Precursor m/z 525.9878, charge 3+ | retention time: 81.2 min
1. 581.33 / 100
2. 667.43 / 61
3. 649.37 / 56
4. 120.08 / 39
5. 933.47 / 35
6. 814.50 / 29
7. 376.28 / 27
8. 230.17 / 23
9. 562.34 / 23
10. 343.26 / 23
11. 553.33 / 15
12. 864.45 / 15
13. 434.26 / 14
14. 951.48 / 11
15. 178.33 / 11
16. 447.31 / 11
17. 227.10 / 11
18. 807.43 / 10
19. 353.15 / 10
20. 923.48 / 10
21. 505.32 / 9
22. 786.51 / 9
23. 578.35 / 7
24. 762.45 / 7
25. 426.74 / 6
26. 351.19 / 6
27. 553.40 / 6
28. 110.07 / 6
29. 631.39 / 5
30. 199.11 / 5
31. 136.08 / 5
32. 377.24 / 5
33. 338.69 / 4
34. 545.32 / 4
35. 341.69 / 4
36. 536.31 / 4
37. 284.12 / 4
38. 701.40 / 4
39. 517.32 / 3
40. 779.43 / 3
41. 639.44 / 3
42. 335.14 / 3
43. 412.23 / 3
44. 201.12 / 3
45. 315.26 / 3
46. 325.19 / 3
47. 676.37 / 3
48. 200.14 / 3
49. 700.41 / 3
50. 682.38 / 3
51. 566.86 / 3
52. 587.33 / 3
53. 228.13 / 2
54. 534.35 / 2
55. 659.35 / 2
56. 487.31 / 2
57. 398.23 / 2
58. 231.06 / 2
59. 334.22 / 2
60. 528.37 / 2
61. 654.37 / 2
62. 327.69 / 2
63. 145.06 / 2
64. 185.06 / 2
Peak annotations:
y1	376.28
y2	505.32
y3	562.34
y4	649.37
y4++	325.19
y5	762.45
b1	343.26
b4	667.43
b5	814.50
y2-H2O	487.31
y3-NH3	545.32
a1	315.26
a4	639.44
a5	786.51
int SG	145.06
int LN-CO	200.14
int LS	201.12
int LN	228.13
Imm-F	120.08
tag ion	230.17
Candidate: [+229.1629]-LPLNFLSGEK[+229.1629] (confident)
Modifications: a TMT 6/10/11-plex tag on the N-terminus and a TMT 6/10/11-plex tag on K10 | Theoretical neutral mass: 1574.9438 Da | Precursor mass error: -1.4 ppm | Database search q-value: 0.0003 | Organism: Homo sapiens | Precursor neutral mass: 1574.942 Da

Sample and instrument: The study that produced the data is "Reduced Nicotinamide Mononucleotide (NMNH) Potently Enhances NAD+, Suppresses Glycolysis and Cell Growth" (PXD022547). Derived from Homo sapiens. The proteins had been digested by trypsin. For these measurements the instrument was Orbitrap Fusion Lumos and fragmentation was done by HCD.